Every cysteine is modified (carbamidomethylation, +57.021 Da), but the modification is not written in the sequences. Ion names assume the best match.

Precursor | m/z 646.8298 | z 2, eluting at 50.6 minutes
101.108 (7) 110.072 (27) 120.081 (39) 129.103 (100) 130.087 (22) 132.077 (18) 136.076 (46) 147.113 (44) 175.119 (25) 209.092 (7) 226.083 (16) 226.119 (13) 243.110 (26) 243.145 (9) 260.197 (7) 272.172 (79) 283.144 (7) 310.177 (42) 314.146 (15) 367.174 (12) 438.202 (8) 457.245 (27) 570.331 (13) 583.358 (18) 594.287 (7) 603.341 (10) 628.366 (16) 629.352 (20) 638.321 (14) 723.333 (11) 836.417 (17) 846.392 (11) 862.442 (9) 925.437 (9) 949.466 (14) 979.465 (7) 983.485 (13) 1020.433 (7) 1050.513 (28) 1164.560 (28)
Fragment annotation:
m/z 147.113: y1 +K
m/z 310.177: y2 +Y
m/z 457.245: y3 +F
m/z 570.331: y4 +I
m/z 862.442: y6 +YE
m/z 949.466: y7 +S
m/z 1050.513: y8 +T
m/z 1164.560: y9 +N
m/z 243.145: b2 +KN
m/z 594.287: b5 +TSY
m/z 723.333: b6 +E
m/z 836.417: b7 +I
m/z 983.485: b8 +F
m/z 129.103: y1-H2O
m/z 130.087: y1-NH3
m/z 226.119: b2-NH3
m/z 101.108: a1
m/z 638.321: prec-NH3²⁺
m/z 120.081: immonium F
m/z 136.076: immonium Y
Peptide: KNTSYEIFYK (99%)
Molecular formula: C61H89N13O18
Calculated mass: 1291.6449 Da
Mass error: +0.1 ppm
Bond coverage: 9 of 9
Precursor neutral mass: 1291.645 Da

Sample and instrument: Origin (species): Segatella baroniae B14. Protein extraction, SDS-PAGE, in-gel tryptic digest, STAGE tips; nano-LC (C18, 110 min gradient) on Q Exactive HF-X, label-free quantification with MaxQuant. Experimental condition: strain: B14; material: cells; medium: M2-B. Digested with trypsin. Peptides were fragmented with HCD.